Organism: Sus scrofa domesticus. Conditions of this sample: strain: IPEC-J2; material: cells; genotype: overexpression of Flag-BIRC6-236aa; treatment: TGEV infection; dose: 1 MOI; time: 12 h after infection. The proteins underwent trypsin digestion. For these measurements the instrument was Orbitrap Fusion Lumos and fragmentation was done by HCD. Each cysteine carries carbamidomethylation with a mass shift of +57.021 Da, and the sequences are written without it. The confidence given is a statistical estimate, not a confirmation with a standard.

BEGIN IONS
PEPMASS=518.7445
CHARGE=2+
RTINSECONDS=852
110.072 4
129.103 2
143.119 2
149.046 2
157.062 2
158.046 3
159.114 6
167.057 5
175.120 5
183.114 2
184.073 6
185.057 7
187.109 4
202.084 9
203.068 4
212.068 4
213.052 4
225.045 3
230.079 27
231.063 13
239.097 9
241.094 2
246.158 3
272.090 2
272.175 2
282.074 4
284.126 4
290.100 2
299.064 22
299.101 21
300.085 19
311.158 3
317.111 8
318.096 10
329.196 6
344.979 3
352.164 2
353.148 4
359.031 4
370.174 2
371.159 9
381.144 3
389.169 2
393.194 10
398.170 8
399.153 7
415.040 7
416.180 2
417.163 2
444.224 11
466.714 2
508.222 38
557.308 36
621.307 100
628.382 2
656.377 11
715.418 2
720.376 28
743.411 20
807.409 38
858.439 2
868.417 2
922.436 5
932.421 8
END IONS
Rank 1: NDSVLDM[Oxidation]AR
Probability correct: 99%
Molecular formula: C40H69N13O17S | Calculated monoisotopic mass: 1035.4655 Da | Precursor mass error: +8.6 ppm | Cleavages seen: 8 of 8 | Precursor neutral mass: 1035.474 Da | Order not fixed by the main ion series: none
Peak assignments: 159.114 is internal SV-CO; 175.120 is y1; 185.057 is internal DS-H2O; 187.109 is internal SV; 202.084 is a2; 203.068 is internal DS; 212.068 is b2-H2O; 213.052 is b2-NH3; 230.079 is b2; 246.158 is y2; 299.101 is b3-H2O; 300.085 is b3-NH3; 311.158 is y5 2+; 317.111 is b3; 329.196 is y3-CH4SO; 393.194 is y3; 398.170 is b4-H2O; 399.153 is b4-NH3; 416.180 is b4; 444.224 is y4-CH4SO; 508.222 is y4; 557.308 is y5-CH4SO; 621.307 is y5; 656.377 is y6-CH4SO; 720.376 is y6; 743.411 is y7-CH4SO; 807.409 is y7; 858.439 is y8-CH4SO; 922.436 is y8